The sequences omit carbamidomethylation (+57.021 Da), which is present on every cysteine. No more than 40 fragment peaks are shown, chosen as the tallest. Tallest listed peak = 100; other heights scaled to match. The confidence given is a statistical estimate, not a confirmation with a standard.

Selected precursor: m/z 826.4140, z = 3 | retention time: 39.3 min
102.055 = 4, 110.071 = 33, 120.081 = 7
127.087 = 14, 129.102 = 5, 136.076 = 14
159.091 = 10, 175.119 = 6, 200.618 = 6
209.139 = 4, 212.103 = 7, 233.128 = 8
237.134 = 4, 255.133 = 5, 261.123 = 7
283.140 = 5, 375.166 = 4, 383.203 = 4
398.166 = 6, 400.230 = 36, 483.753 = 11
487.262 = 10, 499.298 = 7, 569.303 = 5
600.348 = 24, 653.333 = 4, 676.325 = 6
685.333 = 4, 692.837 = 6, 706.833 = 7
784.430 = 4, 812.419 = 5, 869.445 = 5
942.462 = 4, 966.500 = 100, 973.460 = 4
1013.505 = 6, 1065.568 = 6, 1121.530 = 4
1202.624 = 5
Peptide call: YPNADLDALMK[Carbamyl]HVPGPDLPTGGR
Probability correct: 85%
Runners-up: -
Elemental formula: C108H169N31O34S
Monoisotopic mass: 2476.2169 Da
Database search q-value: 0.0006
Organism: Streptomyces coelicolor
Stretches of unproven order: Y1-P2, A4-L9, M10-K11, P16-D17, P19-G22
Annotated peaks:
  110.071 Imm-H
  136.076 Imm-Y
  175.119 y1
  209.139 internal HV-CO
  212.103 internal PN
  233.128 a2
  237.134 internal HV
  261.123 b2
  283.140 internal PNA
  375.166 b3
  398.166 internal PNAD
  483.753 y10++
  487.262 y5
  600.348 y6
  706.833 b12++
  812.419 y8
  869.445 y9
  966.500 y10
  973.460 b9
  1065.568 y11
  1202.624 y12

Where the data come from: The biological material was derived from Streptomyces coelicolor. The study maps lysine acetylation and succinylation in Streptomyces coelicolor and tests how deleting the sirtuin-type deacylases CobB1 and CobB2 changes them. Wild type was profiled for the acetylome, and wild type, ∆SccobB1 and ∆SccobB2 were quantified in three biological replicates after antibody enrichment of acetylated or succinylated peptides. Digestion enzyme: trypsin. Acquisition details: instrument Q Exactive HF-X, fragmentation HCD.